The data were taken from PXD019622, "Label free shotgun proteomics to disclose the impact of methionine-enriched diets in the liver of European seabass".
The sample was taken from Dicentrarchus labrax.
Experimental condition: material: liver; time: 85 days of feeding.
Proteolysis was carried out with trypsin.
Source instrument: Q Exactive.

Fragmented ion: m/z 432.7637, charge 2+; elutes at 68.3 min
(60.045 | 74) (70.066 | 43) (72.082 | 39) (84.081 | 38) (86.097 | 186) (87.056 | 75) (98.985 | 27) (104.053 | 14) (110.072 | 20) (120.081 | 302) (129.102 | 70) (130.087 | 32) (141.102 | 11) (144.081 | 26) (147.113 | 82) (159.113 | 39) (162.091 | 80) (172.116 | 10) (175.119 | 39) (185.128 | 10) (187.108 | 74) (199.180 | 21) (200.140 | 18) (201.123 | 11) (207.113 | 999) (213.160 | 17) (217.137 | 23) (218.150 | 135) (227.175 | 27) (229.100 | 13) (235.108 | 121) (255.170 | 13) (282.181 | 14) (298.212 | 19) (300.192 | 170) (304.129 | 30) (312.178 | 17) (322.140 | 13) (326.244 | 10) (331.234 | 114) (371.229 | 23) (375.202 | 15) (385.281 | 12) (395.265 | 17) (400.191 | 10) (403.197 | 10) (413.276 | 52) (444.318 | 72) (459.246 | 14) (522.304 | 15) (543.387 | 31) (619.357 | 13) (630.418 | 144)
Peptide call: SFSVILAK (99%)
Modified residues: none
Molecular formula: C41H69N9O11
Mass error: +1.4 ppm
Intensity explained: 85%
Cleavages seen: 6 of 7
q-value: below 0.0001
Neutral mass: 863.513 Da
Residues the ladder does not order: S1-F2
Peak identities:
a(1): 60.045
Imm-V: 72.082
Imm-K-17: 84.081
Imm-L/I: 86.097
Imm-F: 120.081
y(1)-18: 129.102
y(1)-17: 130.087
y(1): 147.113
SV-28 internal: 159.113
LA internal: 185.128
SV internal: 187.108
IL-28 internal: 199.180
y(2)-18: 200.140
y(2)-17: 201.123
a(2): 207.113
VI internal: 213.160
y(2): 218.150
IL internal: 227.175
b(2): 235.108
SVI-18 internal: 282.181
ILA internal: 298.212
SVI internal: 300.192
b(3)-18: 304.129
b(3): 322.140
VIL internal: 326.244
y(3): 331.234
b(4)-18: 403.197
SVIL internal: 413.276
y(4): 444.318
y(5): 543.387
y(6): 630.418